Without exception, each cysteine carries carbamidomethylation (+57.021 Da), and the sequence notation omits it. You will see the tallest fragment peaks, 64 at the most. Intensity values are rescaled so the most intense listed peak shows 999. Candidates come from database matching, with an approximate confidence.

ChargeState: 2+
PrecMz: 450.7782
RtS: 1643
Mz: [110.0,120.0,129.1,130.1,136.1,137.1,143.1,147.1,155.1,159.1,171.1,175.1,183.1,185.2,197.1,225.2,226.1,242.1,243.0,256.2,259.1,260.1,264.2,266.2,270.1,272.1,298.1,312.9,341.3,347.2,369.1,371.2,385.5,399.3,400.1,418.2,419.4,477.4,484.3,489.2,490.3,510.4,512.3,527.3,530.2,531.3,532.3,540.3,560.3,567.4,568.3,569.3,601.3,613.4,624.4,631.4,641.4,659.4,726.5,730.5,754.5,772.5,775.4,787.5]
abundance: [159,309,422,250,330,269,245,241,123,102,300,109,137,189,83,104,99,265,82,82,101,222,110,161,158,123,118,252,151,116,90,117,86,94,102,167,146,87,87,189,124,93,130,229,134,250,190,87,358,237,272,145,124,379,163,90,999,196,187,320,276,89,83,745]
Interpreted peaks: 129.1 (y(1)-H2O), 147.1 (y(1)), 242.1 (a(2) or y(2)-H2O), 260.1 (y(2)), 270.1 (b(2)), 371.2 (a(3) or y(3)-H2O), 399.3 (b(3)), 484.3 (y(4)-H2O or a(4)), 512.3 (b(4)), 624.4 (b(5)-NH3), 631.4 (y(5)), 641.4 (b(5)), 754.5 (b(6)), 787.5 (y(6))
Candidates:
1) IREIELK, probability 0.80
2) QIEAKALK, probability 0.15
More than one peptide fits the precursor and some of the fragments.
Precursor neutral mass: 899.542 Da

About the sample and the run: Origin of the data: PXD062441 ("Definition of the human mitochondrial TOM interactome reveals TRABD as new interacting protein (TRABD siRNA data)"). The specimen is from Homo sapiens. Digestion: trypsin. Mass spectrometer: Orbitrap Ascend. Fragmentation method: HCD. Fragments were measured at unit resolution, so match them within 0.5 m/z.